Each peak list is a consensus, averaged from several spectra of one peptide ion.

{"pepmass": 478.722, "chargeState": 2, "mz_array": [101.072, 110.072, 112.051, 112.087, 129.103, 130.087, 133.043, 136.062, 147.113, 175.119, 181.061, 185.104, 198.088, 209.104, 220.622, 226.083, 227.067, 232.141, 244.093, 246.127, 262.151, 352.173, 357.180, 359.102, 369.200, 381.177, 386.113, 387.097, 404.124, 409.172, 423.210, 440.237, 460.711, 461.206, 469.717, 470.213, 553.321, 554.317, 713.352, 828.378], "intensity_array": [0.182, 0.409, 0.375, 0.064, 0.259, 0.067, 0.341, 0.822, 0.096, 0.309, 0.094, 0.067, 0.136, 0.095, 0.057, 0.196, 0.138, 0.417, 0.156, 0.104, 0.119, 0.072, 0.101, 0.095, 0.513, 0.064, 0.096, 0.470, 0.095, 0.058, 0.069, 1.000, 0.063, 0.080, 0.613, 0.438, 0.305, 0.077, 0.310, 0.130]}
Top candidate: QDC(cam)IAHGR, 99%
Modified residues: carbamidomethylation on C3
Molecular formula: C37H61N15O13S
Calculated monoisotopic mass: 955.4294 Da
Share of listed intensity explained: 73%
Backbone bonds with an ion: 7 of 7
Taxon: Escherichia coli
Identified fragments: 101.07 = a1; 110.07 = immonium H; 112.09 = immonium R-NH3; 133.04 = immonium C(cam); 175.12 = y1; 209.10 = internal AH; 220.62 = y4 2+; 226.08 = b2-H2O; 227.07 = b2-NH3; 232.14 = y2; 244.09 = b2; 352.17 = y3-NH3; 357.18 = y6 2+; 369.20 = y3; 386.11 = b3-H2O; 387.10 = b3-NH3; 404.12 = b3; 423.21 = y4-NH3; 440.24 = y4; 469.72 = precursor-H2O 2+; 470.21 = precursor-NH3 2+; 553.32 = y5; 554.32 = y5 M+1; 713.35 = y6; 828.38 = y7

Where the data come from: The sample material stems from Escherichia coli. Fragmentation used: HCD.